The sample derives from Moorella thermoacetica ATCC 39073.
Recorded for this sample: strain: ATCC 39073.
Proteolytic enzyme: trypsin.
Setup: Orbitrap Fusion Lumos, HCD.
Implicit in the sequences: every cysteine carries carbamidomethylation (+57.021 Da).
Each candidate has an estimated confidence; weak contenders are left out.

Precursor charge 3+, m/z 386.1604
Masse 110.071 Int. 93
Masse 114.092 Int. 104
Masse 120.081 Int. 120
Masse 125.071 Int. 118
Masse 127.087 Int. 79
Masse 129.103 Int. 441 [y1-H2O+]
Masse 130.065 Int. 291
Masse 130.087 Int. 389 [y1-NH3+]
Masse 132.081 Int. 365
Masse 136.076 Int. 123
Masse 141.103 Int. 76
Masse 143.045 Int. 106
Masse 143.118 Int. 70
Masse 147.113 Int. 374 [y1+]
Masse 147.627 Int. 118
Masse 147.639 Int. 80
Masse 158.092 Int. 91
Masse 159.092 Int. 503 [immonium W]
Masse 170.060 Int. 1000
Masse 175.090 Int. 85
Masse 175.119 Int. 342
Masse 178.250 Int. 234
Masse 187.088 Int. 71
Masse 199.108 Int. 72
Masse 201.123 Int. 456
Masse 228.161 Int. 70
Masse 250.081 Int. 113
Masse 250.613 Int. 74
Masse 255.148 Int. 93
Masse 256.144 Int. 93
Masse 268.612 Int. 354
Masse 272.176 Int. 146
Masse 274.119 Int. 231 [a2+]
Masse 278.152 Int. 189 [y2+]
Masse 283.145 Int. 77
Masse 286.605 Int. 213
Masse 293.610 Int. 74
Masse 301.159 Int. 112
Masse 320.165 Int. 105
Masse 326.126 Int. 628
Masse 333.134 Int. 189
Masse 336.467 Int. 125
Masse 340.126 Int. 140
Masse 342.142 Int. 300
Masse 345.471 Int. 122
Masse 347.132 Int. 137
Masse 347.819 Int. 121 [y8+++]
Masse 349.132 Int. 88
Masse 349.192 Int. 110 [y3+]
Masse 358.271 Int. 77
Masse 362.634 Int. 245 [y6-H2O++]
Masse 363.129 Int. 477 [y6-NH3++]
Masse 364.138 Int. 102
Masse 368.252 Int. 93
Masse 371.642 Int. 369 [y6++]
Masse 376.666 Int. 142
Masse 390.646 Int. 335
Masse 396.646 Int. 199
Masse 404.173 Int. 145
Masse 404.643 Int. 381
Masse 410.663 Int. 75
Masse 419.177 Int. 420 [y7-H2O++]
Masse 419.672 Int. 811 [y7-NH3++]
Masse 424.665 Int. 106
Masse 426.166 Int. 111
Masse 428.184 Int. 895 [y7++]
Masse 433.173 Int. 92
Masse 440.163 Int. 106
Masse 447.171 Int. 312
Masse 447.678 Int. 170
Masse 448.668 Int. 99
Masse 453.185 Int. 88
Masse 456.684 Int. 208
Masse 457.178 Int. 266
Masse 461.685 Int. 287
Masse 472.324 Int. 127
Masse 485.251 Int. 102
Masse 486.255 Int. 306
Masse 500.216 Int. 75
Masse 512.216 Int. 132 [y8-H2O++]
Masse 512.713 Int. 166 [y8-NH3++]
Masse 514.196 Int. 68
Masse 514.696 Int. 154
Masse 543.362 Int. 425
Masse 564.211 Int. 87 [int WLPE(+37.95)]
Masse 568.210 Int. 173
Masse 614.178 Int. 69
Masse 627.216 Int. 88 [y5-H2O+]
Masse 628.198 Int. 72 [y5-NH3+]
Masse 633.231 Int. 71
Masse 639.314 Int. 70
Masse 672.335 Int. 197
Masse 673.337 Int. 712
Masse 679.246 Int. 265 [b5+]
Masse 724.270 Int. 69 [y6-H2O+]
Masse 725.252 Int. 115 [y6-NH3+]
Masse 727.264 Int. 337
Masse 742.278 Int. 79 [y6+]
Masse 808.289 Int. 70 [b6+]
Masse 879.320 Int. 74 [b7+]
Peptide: DWLPEEAMK, carrying a calcium ion in place of two protons (+37.947 Da) at an undetermined site - 90%